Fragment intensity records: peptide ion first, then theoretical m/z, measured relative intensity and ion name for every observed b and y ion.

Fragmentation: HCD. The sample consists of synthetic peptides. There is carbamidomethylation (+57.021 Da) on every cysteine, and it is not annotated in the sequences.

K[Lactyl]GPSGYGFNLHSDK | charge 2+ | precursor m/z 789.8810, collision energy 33
917.448,"100" [y8]
1137.532,"95" [y10]
661.312,"80" [y12^2+]
1224.564,"70" [y11]
1321.617,"70" [y12]
349.172,"64" [y3]
486.231,"64" [y4]
1378.639,"62" [y13]
258.145,"53" [b2]
1080.511,"45" [y9]
689.823,"31" [y13^2+]
713.358,"30" [y6]
599.315,"22" [y5]
355.198,"21" [b3]
860.426,"19" [y7]
147.113,"18" [y1]
1230.590,"17" [b11]
262.140,"14" [y2]
569.270,"13" [y10^2+]
612.786,"12" [y11^2+]
442.230,"12" [b4]
662.314,"12" [b6]
499.251,"9" [b5]
1093.531,"7" [b10]
980.447,"5" [b9]
866.404,"4" [b8]
719.336,"4" [b7]
716.828,"4" [b13^2+]
1317.622,"3" [b12]

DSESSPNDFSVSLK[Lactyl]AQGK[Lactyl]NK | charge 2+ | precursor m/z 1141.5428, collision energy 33
1117.621,"100" [y9]
717.389,"78" [y6]
518.293,"57" [y4]
917.505,"57" [y7]
1303.722,"53" [y11]
261.156,"37" [y2]
1030.589,"26" [y8]
646.352,"24" [y5]
1216.690,"17" [y10]
1776.913,"16" [y15]
1450.790,"15" [y12]
461.272,"14" [y3]
147.113,"9" [y1]
332.109,"9" [b3]
1565.817,"8" [y13]
203.066,"8" [b2]
506.173,"7" [b5]

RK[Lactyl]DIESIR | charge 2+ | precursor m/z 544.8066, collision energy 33
175.119,"100" [y1]
714.378,"79" [b5]
472.251,"35" [b3]
617.362,"35" [y5]
801.410,"25" [b6]
375.235,"22" [y3]
932.505,"19" [y7]
732.389,"14" [y6]
914.494,"12" [b7]
357.693,"7" [b5^2+]
288.203,"7" [y2]
585.336,"6" [b4]
504.278,"4" [y4]

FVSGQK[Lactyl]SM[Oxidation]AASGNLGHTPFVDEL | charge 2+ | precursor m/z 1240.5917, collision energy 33
719.361,"100" [y6]
719.372,"100" [b6]
247.144,"79" [b2]
820.409,"36" [y7]
1385.670,"31" [y13]
1014.489,"29" [y9]
519.256,"28" [b5]
1456.707,"24" [y14]
957.468,"23" [y8]
1527.744,"22" [y15]
334.176,"18" [b3]
1298.638,"16" [y12]
621.312,"16" [y11^2+]
1761.811,"14" [y17]
1761.823,"14" [b17]
391.198,"13" [b4]
1095.514,"9" [b10]
261.145,"9" [y2]
475.240,"8" [y4]

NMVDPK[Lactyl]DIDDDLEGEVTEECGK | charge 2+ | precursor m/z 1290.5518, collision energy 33
246.091,"100" [b2]
345.159,"50" [b3]
204.134,"28" [y2]
1008.430,"18" [y9]
872.382,"16" [b7]
460.186,"15" [b4]
985.466,"13" [b8]
147.113,"12" [y1]

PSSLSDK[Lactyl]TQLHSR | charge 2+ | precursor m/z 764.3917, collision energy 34
1143.575,"100" [y9]
941.516,"41" [y7]
1056.543,"33" [y8]
175.119,"32" [y1]
741.400,"32" [y6]
1343.691,"28" [y11]
399.210,"27" [y3]
272.124,"26" [b3]
1430.723,"24" [y12]
512.294,"21" [y4]
1256.659,"19" [y10]
262.151,"18" [y2]
185.092,"17" [b2]
640.353,"16" [y5]
572.291,"12" [y9^2+]
715.865,"8" [y12^2+]
587.267,"7" [b6]
628.833,"6" [y10^2+]
385.208,"5" [b4]
672.349,"5" [y11^2+]
1266.632,"4" [b11]
1129.573,"3" [b10]
1353.664,"3" [b12]
528.775,"3" [y8^2+]
472.240,"2" [b5]
471.262,"2" [y7^2+]
787.383,"1" [b7]

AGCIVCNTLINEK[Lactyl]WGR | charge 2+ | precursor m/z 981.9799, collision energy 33
861.421,"100" [y6]
974.505,"77" [y7]
1302.680,"75" [y10]
1087.589,"74" [y8]
1188.637,"60" [y9]
232.140,"37" [y2]
418.220,"34" [y3]
618.336,"33" [y4]
175.119,"28" [y1]
747.378,"28" [y5]
129.066,"8" [b2]

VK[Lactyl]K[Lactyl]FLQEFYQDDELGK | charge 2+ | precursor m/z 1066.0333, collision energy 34
500.308,"100" [b3]
300.192,"91" [b2]
967.437,"45" [y8]
1114.505,"43" [y9]
317.218,"41" [y3]
1243.548,"34" [y10]
1631.759,"33" [y13]
204.134,"32" [y2]
676.315,"31" [y6]
1484.690,"29" [y12]
804.373,"28" [y7]
561.288,"27" [y5]
446.261,"25" [y4]
1371.606,"16" [y11]
647.376,"15" [b4]
147.113,"11" [y1]
760.460,"10" [b5]
1831.875,"10" [y14]
888.519,"4" [b6]

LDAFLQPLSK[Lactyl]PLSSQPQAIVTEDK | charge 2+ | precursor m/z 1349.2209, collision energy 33
1512.790,"100" [y14]
1000.531,"99" [y9]
300.155,"56" [b3]
447.224,"56" [b4]
591.298,"53" [y5]
492.230,"36" [y4]
775.420,"32" [y7]
688.366,"30" [b6]
229.118,"28" [b2]
704.383,"23" [y6]
262.140,"23" [y2]
1302.654,"20" [y12]
1215.622,"19" [y11]
560.308,"16" [b5]

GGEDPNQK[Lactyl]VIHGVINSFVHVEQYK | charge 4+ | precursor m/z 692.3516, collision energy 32
115.050,"100" [b2]
803.429,"75" [y20^3+]
666.346,"66" [y5]
402.206,"62" [y6^2+]
359.120,"60" [b4]
147.113,"57" [y1]
244.093,"55" [b3]
902.473,"46" [y7]
438.235,"34" [y3]
733.064,"29" [y18^3+]
1250.616,"28" [y10]
690.377,"28" [y17^3+]
841.771,"24" [y21^3+]
310.176,"24" [y2]
567.277,"22" [y4]
760.399,"20" [y13^2+]
828.928,"19" [y14^2+]
682.354,"19" [y11^2+]
1136.573,"16" [y9]
552.955,"15" [y14^3+]
451.740,"12" [y7^2+]
1363.700,"11" [y11]
935.005,"10" [y16^2+]
885.470,"9" [y15^2+]
525.274,"9" [y8^2+]
1035.062,"8" [y17^2+]
1099.092,"7" [y18^2+]
1519.790,"7" [y13]
1049.542,"6" [y8]
456.173,"5" [b5]
568.790,"5" [y9^2+]
771.078,"5" [y19^3+]
622.311,"5" [b17^3+]
698.274,"4" [b7]
1100.561,"4" [b20^2+]
570.215,"4" [b6]
555.775,"4" [b10^2+]
544.278,"3" [b15^3+]
499.233,"1" [b9^2+]

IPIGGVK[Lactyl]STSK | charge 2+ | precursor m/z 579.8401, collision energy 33
835.452,"100" [y8]
523.298,"64" [y10^2+]
948.536,"41" [y9]
211.144,"33" [b2]
1045.589,"19" [y10]
622.341,"16" [y5]
778.430,"9" [y7]
422.225,"8" [y4]
147.113,"4" [y1]
335.193,"3" [y3]
234.145,"3" [y2]
474.772,"3" [y9^2+]
721.409,"3" [y6]
324.228,"2" [b3]
381.250,"2" [b4]
311.674,"1" [y5^2+]
418.230,"1" [y8^2+]

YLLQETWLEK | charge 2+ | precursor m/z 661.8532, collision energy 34
1046.552,"100" [y8]
277.155,"100" [b2]
805.409,"62" [y6]
1047.551,"52" [b8]
933.468,"50" [y7]
676.366,"45" [y5]
389.239,"32" [y3]
575.319,"26" [y4]
934.467,"25" [b7]
276.155,"22" [y2]
147.113,"21" [y1]
1159.636,"13" [y9]
390.239,"9" [b3]